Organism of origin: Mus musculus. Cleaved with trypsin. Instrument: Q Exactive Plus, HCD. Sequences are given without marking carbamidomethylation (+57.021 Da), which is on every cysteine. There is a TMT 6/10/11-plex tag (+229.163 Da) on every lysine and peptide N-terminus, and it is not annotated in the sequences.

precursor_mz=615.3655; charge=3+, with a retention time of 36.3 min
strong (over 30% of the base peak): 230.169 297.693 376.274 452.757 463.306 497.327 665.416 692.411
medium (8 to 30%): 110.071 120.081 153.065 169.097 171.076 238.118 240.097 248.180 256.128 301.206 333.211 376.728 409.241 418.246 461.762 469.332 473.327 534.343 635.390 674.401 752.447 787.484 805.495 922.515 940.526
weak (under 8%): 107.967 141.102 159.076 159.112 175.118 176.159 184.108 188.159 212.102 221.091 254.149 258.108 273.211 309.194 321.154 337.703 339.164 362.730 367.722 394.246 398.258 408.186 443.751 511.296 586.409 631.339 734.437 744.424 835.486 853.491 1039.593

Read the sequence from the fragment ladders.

The precursor's neutral mass is 1843.075 Da, given m/z 615.3655 and charge 3+.

Beginning at water plus a proton (19.018), read the y ions from the C-terminus:
y1 376.274: +357.256 = K(+229.16)
y2 463.306: +87.032 = S
y3 534.343: +71.037 = A
y4 635.390: +101.047 = T
y5 692.411: +57.021 = G
y6 805.495: +113.084 = L/I
From the end of the y ladder to the whole peptide (MH+): 1038.59 = an unresolved gap

b series, N-terminal end first, starting from the mass of a proton (1.007):
b1 301.206: +300.199 = A with the terminal +229.16
b2 398.258: +97.052 = P
b3 497.327: +99.069 = V
b5 665.416: +168.089 = a gap consistent with A + P
b6 752.447: +87.031 = S
b7 853.491: +101.044 = T
b8 940.526: +87.035 = S
b9 1039.593: +99.067 = V

These singly charged ions give only part of the sequence: APV<168.089>STSVLGTASK. L = Leu or Ile.

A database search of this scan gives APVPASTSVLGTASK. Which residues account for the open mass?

Gap 168.089 -> PA (168.090)
Its calculated mass is 1843.082 Da, and the precursor gives 1843.075.

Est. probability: 99%
Marked peaks:
| m/z | ion |
|---|---|
| 141.102 | int PA-CO |
| 159.076 | int AS |
| 169.097 | int PA |
| 230.169 | cleaved tag |
| 238.118 | int PAS-H2O |
| 256.128 | int PAS |
| 273.211 | a1 |
| 301.206 | b1 |
| 309.194 | y4-H2O++ |
| 337.703 | y5-H2O++ |
| 376.274 | y1 |
| 394.246 | y6-H2O++ |
| 398.258 | b2 |
| 463.306 | y2 |
| 469.332 | a3 |
| 497.327 | b3 |
| 534.343 | y3 |
| 635.390 | y4 |
| 665.416 | b5 |
| 692.411 | y5 |
| 734.437 | b6-H2O |
| 752.447 | b6 |
| 787.484 | y6-H2O |
| 805.495 | y6 |
| 835.486 | b7-H2O |
| 853.491 | b7 |
| 922.515 | b8-H2O |
| 940.526 | b8 |
| 1039.593 | b9 |